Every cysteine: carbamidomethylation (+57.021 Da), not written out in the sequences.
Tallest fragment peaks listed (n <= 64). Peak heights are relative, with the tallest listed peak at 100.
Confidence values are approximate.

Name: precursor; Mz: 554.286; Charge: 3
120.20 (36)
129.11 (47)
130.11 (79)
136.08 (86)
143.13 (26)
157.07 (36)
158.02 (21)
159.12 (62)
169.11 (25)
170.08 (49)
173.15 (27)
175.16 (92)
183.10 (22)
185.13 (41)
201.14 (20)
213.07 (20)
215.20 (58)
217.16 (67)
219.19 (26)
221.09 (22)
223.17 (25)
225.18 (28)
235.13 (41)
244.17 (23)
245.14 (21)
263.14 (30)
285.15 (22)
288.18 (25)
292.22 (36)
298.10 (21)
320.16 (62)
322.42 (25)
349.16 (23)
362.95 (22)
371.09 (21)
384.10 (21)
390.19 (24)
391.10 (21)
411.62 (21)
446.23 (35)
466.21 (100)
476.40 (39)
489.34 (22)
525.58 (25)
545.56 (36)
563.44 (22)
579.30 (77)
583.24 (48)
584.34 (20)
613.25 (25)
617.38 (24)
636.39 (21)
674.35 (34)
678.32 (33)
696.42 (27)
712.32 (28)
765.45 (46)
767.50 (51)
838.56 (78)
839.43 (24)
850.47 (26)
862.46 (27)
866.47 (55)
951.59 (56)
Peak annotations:
* 175.16 = y1 +R
* 446.23 = y4 +AAE
* 583.24 = y5 +H
* 696.42 = y6 +L
* 767.50 = y7 +A
* 838.56 = y8 +A
* 951.59 = y9 +I
* 476.40 = y9²⁺
* 263.14 = b2 +FD
* 320.16 = b3 +G
* 235.13 = a2
* 292.22 = a3 or y5²⁺
* 120.20 = F immonium
* 136.08 = Y immonium
* 584.34 = y5 M+1
* 839.43 = y8 M+1
Putative peptide: FDGAYGVIAALHAAER - very high, 99%
Mods: none | Intensity explained: 32% | Protein match: N-carbamoyl-L-amino acid amidohydrolase (MSMEG_0819, A0QQN5) | Position in protein: 87-102 | Protein's organism: Mycolicibacterium smegmatis | Residues whose order the peaks leave open: F1-D2, A4-V7, A13-E15

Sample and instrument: The material is from Mycolicibacterium smegmatis. Conditions of this sample: material: whole cells; medium: Middlebrook 7H9; time: mid-exponential phase (OD600 0.8); genotype: wild type. Proteolysis was carried out with trypsin. These spectra were measured on Orbitrap Fusion. The fragment scans are low resolution (about ±0.5 m/z).